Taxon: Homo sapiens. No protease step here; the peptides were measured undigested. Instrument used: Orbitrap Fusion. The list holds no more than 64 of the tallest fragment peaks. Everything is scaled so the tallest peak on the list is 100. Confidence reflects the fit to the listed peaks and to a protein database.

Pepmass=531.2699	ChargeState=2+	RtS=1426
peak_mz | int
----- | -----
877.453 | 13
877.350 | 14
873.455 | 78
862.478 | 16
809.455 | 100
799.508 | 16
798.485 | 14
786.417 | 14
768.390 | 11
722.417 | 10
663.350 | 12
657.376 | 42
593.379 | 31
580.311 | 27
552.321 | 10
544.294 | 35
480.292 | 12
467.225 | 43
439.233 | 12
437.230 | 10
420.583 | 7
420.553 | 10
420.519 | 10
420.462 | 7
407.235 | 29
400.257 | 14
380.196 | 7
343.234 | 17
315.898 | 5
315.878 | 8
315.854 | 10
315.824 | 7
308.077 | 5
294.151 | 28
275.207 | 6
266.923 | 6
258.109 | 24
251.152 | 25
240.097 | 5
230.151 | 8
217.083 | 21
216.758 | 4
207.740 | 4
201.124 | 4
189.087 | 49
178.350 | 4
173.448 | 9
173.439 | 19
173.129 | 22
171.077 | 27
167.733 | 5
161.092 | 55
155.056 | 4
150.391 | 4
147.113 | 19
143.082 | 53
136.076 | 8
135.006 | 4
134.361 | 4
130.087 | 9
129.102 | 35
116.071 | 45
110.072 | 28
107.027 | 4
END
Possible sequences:
1. STSELHLM[+15.9949]K (0.99)
Formula: C44H76N12O16S
Theoretical neutral mass: 1060.5223 Da
Precursor mass error: +2.8 ppm
Bonds covered: 7 of 8
From protein: Nesprin-1 (SYNE1, Q8NF91)
Precursor neutral mass: 1060.525 Da
Fragment annotation: 110.072 [immonium H] | 129.102 [y1-18] | 130.087 [y1-17] | 147.113 [y1] | 161.092 [a2] | 171.077 [b2-18] | 189.087 [b2] | 230.151 [y2-64] | 258.109 [b3-18] | 294.151 [y2] | 343.234 [y3-64] | 380.196 [int(ELH)] | 407.235 [y3] | 437.230 [y7^2+] | 467.225 [int(SELH)] | 480.292 [y4-64] | 544.294 [y4] | 593.379 [y5-64] | 657.376 [y5] | 722.417 [y6-64] | 768.390 [b7] | 786.417 [y6] | 809.455 [y7-64] | 873.455 [y7]